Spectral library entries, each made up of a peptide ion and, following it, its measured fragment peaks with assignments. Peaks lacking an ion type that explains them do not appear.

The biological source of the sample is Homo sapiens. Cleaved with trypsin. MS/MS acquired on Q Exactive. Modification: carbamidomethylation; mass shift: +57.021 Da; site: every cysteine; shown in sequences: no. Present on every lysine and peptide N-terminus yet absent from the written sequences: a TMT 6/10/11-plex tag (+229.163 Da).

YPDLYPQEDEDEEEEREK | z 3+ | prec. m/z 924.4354
136.075 ... 0.161 imm Y,
185.092 ... 0.081 internal PD-CO,
198.123 ... 0.024 internal PQ-CO,
213.086 ... 0.358 internal PD,
226.118 ... 0.102 internal PQ,
230.170 ... 1.000 cleaved tag,
245.076 ... 0.038 internal ED,
326.170 ... 0.239 internal PDL,
331.214 ... 0.031 y3 2+,
355.160 ... 0.040 internal PQE,
365.238 ... 0.270 a1,
376.275 ... 0.135 y1,
393.232 ... 0.350 b1,
395.734 ... 0.030 y4 2+,
470.188 ... 0.033 internal PQED,
487.307 ... 0.024 y2-H2O,
489.233 ... 0.026 internal PDLY,
505.316 ... 0.077 y2,
524.777 ... 0.023 y6 2+,
580.295 ... 0.021 y7-H2O 2+,
589.296 ... 0.079 y7 2+,
605.312 ... 0.424 b3,
644.395 ... 0.022 y3-NH3,
646.812 ... 0.022 y8 2+,
661.420 ... 0.021 y3,
690.400 ... 0.041 a4,
711.331 ... 0.032 y9 2+,
714.256 ... 0.023 internal PQEDED,
718.394 ... 0.162 b4,
790.459 ... 0.037 y4,
853.462 ... 0.079 a5,
881.458 ... 0.114 b5,
945.920 ... 0.072 y13 2+,
1177.591 ... 0.054 y7,
1421.652 ... 0.026 y9,
1890.823 ... 0.034 y13
Confidence: secure, 99%

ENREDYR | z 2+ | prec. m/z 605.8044
112.087 ... 0.084 imm R-NH3,
136.076 ... 0.242 imm Y,
157.108 ... 0.041 y1-H2O,
158.092 ... 0.175 y1-NH3,
175.119 ... 0.557 y1,
230.170 ... 0.254 cleaved tag,
321.155 ... 0.117 y2-NH3,
331.217 ... 0.110 a1,
338.182 ... 1.000 y2,
359.213 ... 0.139 b1,
437.216 ... 0.071 b5 2+,
453.209 ... 0.025 y3,
473.255 ... 0.068 b2,
515.220 ... 0.089 internal NRED,
596.801 ... 0.025 precursor-H2O 2+,
597.290 ... 0.034 precursor-NH3 2+,
612.330 ... 0.045 b3-NH3,
629.358 ... 0.047 b3,
730.403 ... 0.050 a4,
741.371 ... 0.076 b4-NH3,
758.399 ... 0.063 b4,
856.398 ... 0.252 b5-NH3,
873.424 ... 0.224 b5
Confidence: secure, 99%

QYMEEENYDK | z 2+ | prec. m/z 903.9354
136.075 ... 0.032 imm Y,
230.170 ... 1.000 cleaved tag,
330.233 ... 0.168 a1,
358.228 ... 0.334 b1,
376.275 ... 0.333 y1,
388.135 ... 0.014 internal EEE,
424.152 ... 0.015 internal YME,
491.302 ... 0.055 y2,
493.296 ... 0.082 a2,
521.292 ... 0.162 b2,
624.337 ... 0.024 a3,
652.329 ... 0.076 b3,
654.366 ... 0.049 y3,
753.381 ... 0.034 a4,
768.407 ... 0.028 y4,
781.374 ... 0.092 b4,
910.417 ... 0.038 b5,
1026.490 ... 0.021 y6,
1039.461 ... 0.025 b6,
1153.502 ... 0.025 b7,
1286.567 ... 0.019 y8
Confidence: secure, 99%

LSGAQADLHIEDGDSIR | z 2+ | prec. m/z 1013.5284
110.071 ... 0.478 imm H,
112.086 ... 0.067 imm R-NH3,
158.092 ... 0.070 y1-NH3,
173.128 ... 0.149 internal SI-CO,
175.119 ... 0.393 y1,
201.123 ... 0.032 internal SI,
223.155 ... 0.080 internal LH-CO,
230.170 ... 1.000 cleaved tag,
251.150 ... 0.122 internal LH,
271.176 ... 0.046 y2-NH3,
288.203 ... 0.046 y2,
315.129 ... 0.040 internal QAD,
315.259 ... 0.256 a1,
343.254 ... 0.230 b1,
357.223 ... 0.033 y3-H2O,
364.234 ... 0.044 internal LHI,
366.177 ... 0.041 internal DLH,
375.235 ... 0.568 y3,
402.292 ... 0.047 a2,
430.285 ... 0.143 b2,
487.308 ... 0.101 b3,
495.220 ... 0.044 internal HIED,
529.274 ... 0.035 y5-H2O,
530.349 ... 0.125 a4,
547.283 ... 0.551 y5,
558.345 ... 0.130 b4,
561.808 ... 0.044 b9 2+,
658.406 ... 0.045 a5,
662.311 ... 0.080 y6,
686.402 ... 0.140 b5,
757.439 ... 0.040 b6,
791.352 ... 0.051 y7,
872.465 ... 0.417 b7,
985.550 ... 0.141 b8,
1122.607 ... 0.030 b9,
1154.586 ... 0.107 y10,
1155.582 ... 0.110 y10 13C
Confidence: secure, 99%

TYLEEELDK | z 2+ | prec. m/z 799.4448
136.075 ... 0.083 imm Y,
230.170 ... 1.000 cleaved tag,
241.081 ... 0.034 internal EE-H2O,
259.092 ... 0.025 internal EE,
303.222 ... 0.174 a1,
331.217 ... 0.292 b1,
376.275 ... 0.677 y1,
466.285 ... 0.120 a2,
476.271 ... 0.040 b2-H2O,
491.300 ... 0.107 y2,
494.279 ... 0.297 b2,
579.369 ... 0.091 a3,
604.385 ... 0.104 y3,
607.364 ... 0.181 b3,
708.409 ... 0.050 a4,
733.427 ... 0.076 y4,
736.405 ... 0.228 b4,
837.454 ... 0.034 a5,
844.461 ... 0.028 y5-H2O,
862.469 ... 0.066 y5,
865.446 ... 0.187 b5,
966.492 ... 0.047 a6,
991.508 ... 0.085 y6,
994.489 ... 0.169 b6,
1104.596 ... 0.049 y7,
1107.571 ... 0.030 b7,
1222.603 ... 0.092 b8,
1267.662 ... 0.037 y8
Confidence: probable, 90%

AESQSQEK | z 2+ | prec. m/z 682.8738
216.097 ... 0.030 internal SQ,
230.170 ... 1.000 cleaved tag,
273.212 ... 0.131 a1,
301.207 ... 0.232 b1,
376.275 ... 0.243 y1,
402.255 ... 0.114 a2,
430.249 ... 0.272 b2,
489.288 ... 0.062 a3,
505.317 ... 0.135 y2,
517.281 ... 0.126 b3,
615.366 ... 0.019 y3-H2O,
616.350 ... 0.038 y3-NH3,
617.346 ... 0.085 a4,
627.330 ... 0.035 b4-H2O,
633.378 ... 0.067 y3,
645.339 ... 0.123 b4,
673.868 ... 0.024 precursor-H2O 2+,
702.401 ... 0.021 y4-H2O,
704.377 ... 0.044 a5,
714.361 ... 0.040 b5-H2O,
720.408 ... 0.140 y4,
732.371 ... 0.089 b5,
831.444 ... 0.024 y5-NH3,
832.438 ... 0.047 a6,
848.472 ... 0.036 y5,
860.429 ... 0.104 b6,
935.497 ... 0.091 y6,
961.480 ... 0.032 a7,
989.470 ... 0.110 b7,
1064.541 ... 0.053 y7
Confidence: secure, 99%